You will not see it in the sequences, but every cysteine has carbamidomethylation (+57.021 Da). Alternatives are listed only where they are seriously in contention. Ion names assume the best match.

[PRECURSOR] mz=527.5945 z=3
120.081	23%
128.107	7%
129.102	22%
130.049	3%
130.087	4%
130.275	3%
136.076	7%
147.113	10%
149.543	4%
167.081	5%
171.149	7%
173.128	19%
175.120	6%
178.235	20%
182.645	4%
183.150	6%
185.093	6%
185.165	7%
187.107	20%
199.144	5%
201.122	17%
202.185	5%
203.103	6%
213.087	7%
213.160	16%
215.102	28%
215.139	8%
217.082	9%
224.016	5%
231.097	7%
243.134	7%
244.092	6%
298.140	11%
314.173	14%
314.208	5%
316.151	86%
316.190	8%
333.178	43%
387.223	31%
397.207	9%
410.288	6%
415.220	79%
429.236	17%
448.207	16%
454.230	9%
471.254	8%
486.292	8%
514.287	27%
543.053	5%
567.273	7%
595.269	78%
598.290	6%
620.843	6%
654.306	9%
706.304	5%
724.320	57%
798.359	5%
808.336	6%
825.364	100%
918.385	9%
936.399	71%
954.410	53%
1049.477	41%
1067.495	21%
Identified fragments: 147.11 = y(1), 333.18 = y(3), 448.21 = y(4), 595.27 = y(5), 298.14 = y(5) 2+, 724.32 = y(6), 825.36 = y(7), 954.41 = y(8), 1067.50 = y(9), 201.12 = b(2), 316.15 = b(3), 415.22 = b(4), 514.29 = b(5), 129.10 = y(1)-H2O, 130.09 = y(1)-NH3, 706.30 = y(6)-H2O, 808.34 = y(7)-NH3, 936.40 = y(8)-H2O, 1049.48 = y(9)-H2O, 397.21 = b(4)-H2O, 173.13 = a(2), 387.22 = a(4), 486.29 = a(5), 171.15 = internal-VV-CO, 185.17 = internal-VL-CO, 187.11 = internal-DV-CO, 199.14 = internal-VV, 203.10 = internal-ET-CO, 213.09 = internal-ET-H2O, 213.16 = internal-VL, 215.10 = internal-DV, 215.14 = internal-LE-CO, 217.08 = internal-TD, 231.10 = internal-ET, 243.13 = internal-LE, 314.17 = internal-DVV, 120.08 = imm F
Suggested sequence: VTDVVLETEFDGEK
Match confidence: 0.99
PTMs: none; Elemental formula: C69H109N15O27; Monoisotopic mass: 1579.7617 Da; Observed mass: 1579.762 Da

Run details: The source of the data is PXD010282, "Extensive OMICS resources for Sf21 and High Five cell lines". The study covers Spodoptera frugiperda and Trichoplusia ni. Recorded for this sample: strain: High Five; material: cells; extract: tryptic peptides, high pH reversed-phase prefractionated; method: MaxQuant Andromeda peak list, HCD FTMS. The proteins underwent trypsin digestion. Processing: isotope clusters collapsed and converted to charge 1; other peaks left as measured.